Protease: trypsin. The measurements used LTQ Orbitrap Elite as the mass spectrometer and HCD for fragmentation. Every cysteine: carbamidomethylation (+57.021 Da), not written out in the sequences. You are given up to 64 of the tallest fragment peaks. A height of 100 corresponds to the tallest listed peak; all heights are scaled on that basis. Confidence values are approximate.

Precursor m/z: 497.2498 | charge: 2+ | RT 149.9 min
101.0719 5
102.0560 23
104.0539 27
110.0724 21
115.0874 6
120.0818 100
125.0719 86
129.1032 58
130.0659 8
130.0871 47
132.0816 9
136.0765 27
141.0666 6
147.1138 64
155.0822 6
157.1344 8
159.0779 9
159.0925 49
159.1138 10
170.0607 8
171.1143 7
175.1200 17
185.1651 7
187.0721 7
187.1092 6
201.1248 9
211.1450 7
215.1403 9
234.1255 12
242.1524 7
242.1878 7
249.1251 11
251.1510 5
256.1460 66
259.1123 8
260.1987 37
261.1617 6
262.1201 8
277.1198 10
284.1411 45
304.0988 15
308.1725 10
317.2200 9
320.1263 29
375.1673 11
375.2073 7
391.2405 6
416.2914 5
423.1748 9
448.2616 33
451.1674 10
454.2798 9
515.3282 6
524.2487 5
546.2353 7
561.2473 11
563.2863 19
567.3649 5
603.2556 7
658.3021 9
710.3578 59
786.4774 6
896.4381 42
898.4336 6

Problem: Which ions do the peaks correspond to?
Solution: 147.1138 is y1, 260.1987 is y2, 391.2405 is y3, 448.2616 is y4, 563.2863 is y5, 710.3578 is y6, 896.4381 is y7, 284.1411 is b2, 546.2353 is b4, 603.2556 is b5, 129.1032 is y1-H2O, 130.0871 is y1-NH3, 242.1878 is y2-H2O, 256.1460 is a2, 304.0988 is int(DGM), 320.1263 is int(FDG), 451.1674 is int(FDGM), 104.0539 is imm M, 120.0818 is imm F, 159.0925 is imm W

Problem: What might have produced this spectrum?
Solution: PWFDGMLK, very strong

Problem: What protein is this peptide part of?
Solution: Fructose-bisphosphate aldolase (FBA1, Q9URB4), residues 117 to 124.